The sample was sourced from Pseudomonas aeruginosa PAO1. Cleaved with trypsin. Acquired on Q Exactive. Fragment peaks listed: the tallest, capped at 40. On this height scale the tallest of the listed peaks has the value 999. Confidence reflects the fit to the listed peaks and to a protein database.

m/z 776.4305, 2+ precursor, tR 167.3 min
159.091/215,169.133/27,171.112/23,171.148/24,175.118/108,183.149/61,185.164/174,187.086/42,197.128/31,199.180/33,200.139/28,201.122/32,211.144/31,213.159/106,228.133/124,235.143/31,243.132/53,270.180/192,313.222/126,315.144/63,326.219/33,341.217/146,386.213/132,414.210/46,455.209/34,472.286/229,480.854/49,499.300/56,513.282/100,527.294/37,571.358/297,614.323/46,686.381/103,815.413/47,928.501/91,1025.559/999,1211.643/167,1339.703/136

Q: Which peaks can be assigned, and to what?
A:
1025.559,y9
571.358,y5
472.286,y4
159.091,immonium W
270.180,b3
185.164,a2
1211.643,y10
341.217,b4
1339.703,y12
313.222,a4
228.133,int. VGA
175.118,y1
213.159,b2
686.381,y6
513.282,y9++
928.501,y8
315.144,int. GAW
183.149,int. PL-CO
499.300,a5
243.132,int. LE
414.210,int. VGAW
527.294,b5
455.209,int. PLED
201.122,int. LS
211.144,int. PL
197.128,int. VP
169.133,int. VP-CO

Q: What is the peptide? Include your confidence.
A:
#1 IVGAWPLEDVPLSR, 0.99

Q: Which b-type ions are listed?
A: b2, b3, b4 and b5.